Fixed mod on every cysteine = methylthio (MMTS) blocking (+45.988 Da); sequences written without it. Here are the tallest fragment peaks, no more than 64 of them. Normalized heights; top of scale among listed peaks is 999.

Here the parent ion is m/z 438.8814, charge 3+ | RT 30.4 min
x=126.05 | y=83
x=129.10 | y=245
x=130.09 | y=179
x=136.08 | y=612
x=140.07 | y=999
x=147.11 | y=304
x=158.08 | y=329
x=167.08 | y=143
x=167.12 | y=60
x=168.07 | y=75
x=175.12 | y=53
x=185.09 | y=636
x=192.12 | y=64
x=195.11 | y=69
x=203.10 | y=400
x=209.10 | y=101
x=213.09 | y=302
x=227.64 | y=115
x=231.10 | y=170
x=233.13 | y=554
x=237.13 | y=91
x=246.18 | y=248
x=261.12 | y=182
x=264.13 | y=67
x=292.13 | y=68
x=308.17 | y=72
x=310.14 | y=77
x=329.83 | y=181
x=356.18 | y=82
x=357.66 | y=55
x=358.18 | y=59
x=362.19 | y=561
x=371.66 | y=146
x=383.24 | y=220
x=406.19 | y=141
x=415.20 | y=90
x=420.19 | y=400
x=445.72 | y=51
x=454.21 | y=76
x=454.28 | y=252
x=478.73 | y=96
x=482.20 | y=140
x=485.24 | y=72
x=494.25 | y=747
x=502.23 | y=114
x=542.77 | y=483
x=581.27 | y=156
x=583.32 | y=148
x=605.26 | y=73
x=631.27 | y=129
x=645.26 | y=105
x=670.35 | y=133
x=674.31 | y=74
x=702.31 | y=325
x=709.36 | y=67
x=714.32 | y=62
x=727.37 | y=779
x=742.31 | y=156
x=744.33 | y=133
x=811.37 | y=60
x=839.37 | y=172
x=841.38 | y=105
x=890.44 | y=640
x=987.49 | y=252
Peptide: ETPPYGSEAHVK (confident, 99%)
Modifications: none; Chemical formula: C58H87N15O20; Calculated mass: 1313.6252 Da; Precursor mass error: -2.1 ppm; Explained intensity: 64%; Bonds covered: 10 of 11; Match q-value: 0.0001; Measured neutral mass: 1313.622 Da
Labelled peaks:
727.37: y7
494.25: y9^2
890.44: y8
136.08: immonium Y
362.19: y10^3
233.13: int. PY-28
542.77: y10^2
203.10: a2
147.11: y1
213.09: b2-18
987.49: y9
454.28: y4
246.18: y2
129.10: y1-18
383.24: y3
261.12: int. PY
329.83: y9^3
130.09: y1-17
231.10: b2
583.32: y5
670.35: y6
631.27: int. PPYGSE
227.64: y4^2
502.23: int. PPYGS
209.10: int. AH
237.13: int. HV
415.20: int. PPYG
310.14: b3-18
605.26: int. PYGSEA
308.17: int. AHV
485.24: y9-18^2
195.11: int. PP
709.36: y7-18
192.12: y3^2
167.12: int. PP-28
358.18: int. PPY
445.72: y8^2

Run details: Species sampled: Marchantia polymorpha. Proteolysis: trypsin. Recorded with HCD fragmentation (instrument: Orbitrap Exploris 480).